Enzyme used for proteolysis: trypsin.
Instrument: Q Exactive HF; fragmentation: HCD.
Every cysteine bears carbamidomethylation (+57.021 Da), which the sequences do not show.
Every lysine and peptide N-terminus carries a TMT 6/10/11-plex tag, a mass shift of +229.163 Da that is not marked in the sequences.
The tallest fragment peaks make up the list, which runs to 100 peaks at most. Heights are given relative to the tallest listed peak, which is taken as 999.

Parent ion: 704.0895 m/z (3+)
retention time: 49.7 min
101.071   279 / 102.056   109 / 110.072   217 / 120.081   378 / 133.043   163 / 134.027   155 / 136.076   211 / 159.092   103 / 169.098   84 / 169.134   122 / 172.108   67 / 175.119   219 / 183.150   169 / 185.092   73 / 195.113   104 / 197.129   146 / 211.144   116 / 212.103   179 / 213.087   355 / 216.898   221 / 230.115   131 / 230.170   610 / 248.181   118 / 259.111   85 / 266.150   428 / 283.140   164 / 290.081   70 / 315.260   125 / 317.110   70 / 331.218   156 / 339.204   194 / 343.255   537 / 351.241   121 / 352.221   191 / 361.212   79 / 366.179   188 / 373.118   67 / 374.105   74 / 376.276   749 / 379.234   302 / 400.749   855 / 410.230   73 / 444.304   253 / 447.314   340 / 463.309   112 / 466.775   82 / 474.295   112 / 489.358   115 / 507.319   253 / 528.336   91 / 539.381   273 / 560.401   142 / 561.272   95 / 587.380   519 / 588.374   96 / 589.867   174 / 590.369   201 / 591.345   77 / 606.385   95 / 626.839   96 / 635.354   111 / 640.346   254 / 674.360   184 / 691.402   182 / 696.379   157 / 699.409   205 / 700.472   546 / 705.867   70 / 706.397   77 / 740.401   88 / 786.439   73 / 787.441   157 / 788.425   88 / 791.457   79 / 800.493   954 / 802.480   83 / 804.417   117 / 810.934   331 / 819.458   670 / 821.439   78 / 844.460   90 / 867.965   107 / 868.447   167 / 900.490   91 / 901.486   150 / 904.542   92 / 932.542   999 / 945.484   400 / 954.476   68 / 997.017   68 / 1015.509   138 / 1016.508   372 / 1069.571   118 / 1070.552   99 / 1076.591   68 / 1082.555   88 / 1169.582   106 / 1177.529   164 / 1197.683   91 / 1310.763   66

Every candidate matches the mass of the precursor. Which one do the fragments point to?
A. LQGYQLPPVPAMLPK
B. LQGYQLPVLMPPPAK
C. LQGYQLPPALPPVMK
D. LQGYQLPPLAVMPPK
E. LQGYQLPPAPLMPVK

C, which is LQGYQLPPALPPVMK.

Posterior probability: 99%
Fragment assignments:
Imm-Q: 101.071
Imm-Y: 136.076
intact tag: 230.170
PPA internal: 266.150
a1: 315.260
QLP internal: 339.204
b1: 343.255
y4++: 352.221
y1: 376.276
LPPA internal: 379.234
y5++: 400.749
y2: 507.319
b3: 528.336
y3-H2O: 588.374
y9++: 589.867
y9++ M+1: 590.369
y3: 606.385
b4: 691.402
a5: 791.457
y5: 800.493
b5: 819.458
a6: 904.542
b6: 932.542
b9: 1197.683
b10: 1310.763